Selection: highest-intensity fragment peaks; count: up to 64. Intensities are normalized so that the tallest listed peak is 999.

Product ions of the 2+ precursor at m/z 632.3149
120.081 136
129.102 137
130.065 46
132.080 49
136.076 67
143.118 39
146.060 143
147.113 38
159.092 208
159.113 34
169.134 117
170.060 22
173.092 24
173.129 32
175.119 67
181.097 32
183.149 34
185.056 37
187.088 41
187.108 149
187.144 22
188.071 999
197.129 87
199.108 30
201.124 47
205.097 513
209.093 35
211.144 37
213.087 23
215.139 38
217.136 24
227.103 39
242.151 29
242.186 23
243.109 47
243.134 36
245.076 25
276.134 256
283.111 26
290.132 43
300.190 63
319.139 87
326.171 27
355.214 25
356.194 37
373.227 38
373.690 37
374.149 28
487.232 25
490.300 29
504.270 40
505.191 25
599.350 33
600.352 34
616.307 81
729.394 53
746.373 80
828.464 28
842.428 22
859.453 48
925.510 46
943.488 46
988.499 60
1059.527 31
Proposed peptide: KLMMNQLEAW
Posterior probability: 0.99
Modified residues: none
Elemental formula: C56H90N14O15S2
Calculated mass: 1262.6152 Da
Matched intensity: 32%
Cleavages seen: 7 of 9
Organism: Mus musculus
Observed mass: 1262.615 Da
Order taken from the database: K1-L2, N5-Q6
Peak identities: 159.092 [immonium W] | 187.088 [y1-H2O] | 205.097 [y1] | 242.186 [b2] | 276.134 [y2] | 355.214 [b3-H2O] | 356.194 [internal NQL] | 373.227 [b3] | 373.690 [b6++] | 374.149 [internal MNQ] | 487.232 [internal MNQL] | 504.270 [b4] | 505.191 [internal MMNQ] | 746.373 [b6] | 842.428 [b7-NH3] | 859.453 [b7] | 988.499 [b8] | 1059.527 [b9]

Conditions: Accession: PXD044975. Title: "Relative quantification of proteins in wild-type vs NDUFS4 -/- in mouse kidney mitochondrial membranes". Taxon: Mus musculus. Kidney mitochondrial membranes (20 µg) digested with trypsin in 0.5% deoxycholate for 48 h; deoxycholate removed by ethyl acetate extraction; nano C18 reverse-phase LC, 84 min gradient; Q Exactive Plus, HCD top-10 DDA, label-free. Sample conditions: material: kidney mitochondrial membranes; genotype: wild type; health: healthy; time: age 4-5 weeks. Peptides were generated by digestion with trypsin. The experiment used HCD for fragmentation.